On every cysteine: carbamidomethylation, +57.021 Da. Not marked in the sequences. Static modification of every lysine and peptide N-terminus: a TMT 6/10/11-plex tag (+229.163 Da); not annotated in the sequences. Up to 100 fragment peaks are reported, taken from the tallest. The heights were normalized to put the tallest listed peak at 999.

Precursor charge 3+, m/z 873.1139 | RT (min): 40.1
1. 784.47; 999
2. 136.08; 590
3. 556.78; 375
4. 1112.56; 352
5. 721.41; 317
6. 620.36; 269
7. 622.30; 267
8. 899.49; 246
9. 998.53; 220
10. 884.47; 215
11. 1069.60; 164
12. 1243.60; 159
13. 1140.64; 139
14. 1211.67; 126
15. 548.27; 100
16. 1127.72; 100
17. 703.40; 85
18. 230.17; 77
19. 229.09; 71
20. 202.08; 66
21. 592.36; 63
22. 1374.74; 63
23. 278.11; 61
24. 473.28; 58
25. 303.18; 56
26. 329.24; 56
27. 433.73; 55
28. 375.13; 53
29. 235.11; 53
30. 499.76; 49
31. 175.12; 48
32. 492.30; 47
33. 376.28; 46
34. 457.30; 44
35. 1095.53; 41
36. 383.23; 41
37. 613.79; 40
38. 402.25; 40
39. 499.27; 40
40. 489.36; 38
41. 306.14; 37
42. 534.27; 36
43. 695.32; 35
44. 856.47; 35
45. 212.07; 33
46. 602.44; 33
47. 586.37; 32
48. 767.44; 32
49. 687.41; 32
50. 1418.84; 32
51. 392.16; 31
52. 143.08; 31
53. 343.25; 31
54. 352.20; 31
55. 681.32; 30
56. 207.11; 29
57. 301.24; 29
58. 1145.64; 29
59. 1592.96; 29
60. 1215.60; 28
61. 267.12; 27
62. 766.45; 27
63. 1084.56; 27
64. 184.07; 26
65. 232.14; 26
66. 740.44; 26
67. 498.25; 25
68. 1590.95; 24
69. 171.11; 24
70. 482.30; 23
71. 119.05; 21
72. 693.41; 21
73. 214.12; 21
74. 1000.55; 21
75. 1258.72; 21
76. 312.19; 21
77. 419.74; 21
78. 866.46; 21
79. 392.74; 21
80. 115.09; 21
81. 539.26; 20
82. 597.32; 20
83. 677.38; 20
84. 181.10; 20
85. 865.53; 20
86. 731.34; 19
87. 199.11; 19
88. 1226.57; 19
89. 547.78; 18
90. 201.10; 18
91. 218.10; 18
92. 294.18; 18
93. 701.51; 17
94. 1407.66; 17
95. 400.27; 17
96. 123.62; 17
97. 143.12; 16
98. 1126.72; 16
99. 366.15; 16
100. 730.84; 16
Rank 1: LGGYTYNNMYAAAVDPTLAVAGR
Confidence in the match: secure, 99%
Molecular formula: C114[13C]4H182N29[15N]O35S | Precursor mass error: -0.4 ppm | Intensity explained: 69% | Bond coverage: 20 of 22 | Neutral mass: 2616.320 Da | Order taken from the database: A13-V14
Assignments:
115.09,int. AA-CO
136.08,imm. Y
143.08,int. AA
143.12,int. AV-CO
171.11,int. AV
175.12,y1
181.10,int. PT-H2O
199.11,int. PT
201.10,int. NN-CO
207.11,int. YA-CO
214.12,int. AAA
229.09,int. NN
230.17,intact tag
232.14,y2
235.11,int. YA
278.11,int. YN
294.18,int. PTL-H2O
303.18,y3
306.14,int. YAA
312.19,int. PTL
343.25,b1
366.15,int. MYA
383.23,int. PTLA
392.16,int. YNN
392.74,y8++
400.27,b2
402.25,y4
457.30,b3
473.28,y5
482.30,int. PTLAV
586.37,y6
592.36,a4
620.36,b4
687.41,y7
693.41,a5
703.40,b5-H2O
721.41,b5
766.45,y8-H2O
767.44,y8-NH3
784.47,y8
856.47,a6
866.46,b6-H2O
884.47,b6
899.49,y9
1069.60,y11
1084.56,a8
1095.53,b8-NH3
1112.56,b8
1140.64,y12
1211.67,y13
1215.60,a9
1226.57,b9-NH3
1243.60,b9
1374.74,y14

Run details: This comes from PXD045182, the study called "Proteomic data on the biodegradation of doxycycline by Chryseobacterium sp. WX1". Sample origin: Chryseobacterium sp. P567. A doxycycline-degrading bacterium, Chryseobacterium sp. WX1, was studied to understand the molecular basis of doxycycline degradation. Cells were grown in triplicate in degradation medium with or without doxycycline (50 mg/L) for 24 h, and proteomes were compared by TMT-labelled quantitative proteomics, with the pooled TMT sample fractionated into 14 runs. Recorded for this sample: strain: WX1; material: cells; time: 24 h; medium: doxycycline degradation medium. The digesting enzyme was trypsin. Mass spectrometer: Orbitrap Exploris 480. Fragmentation method: HCD.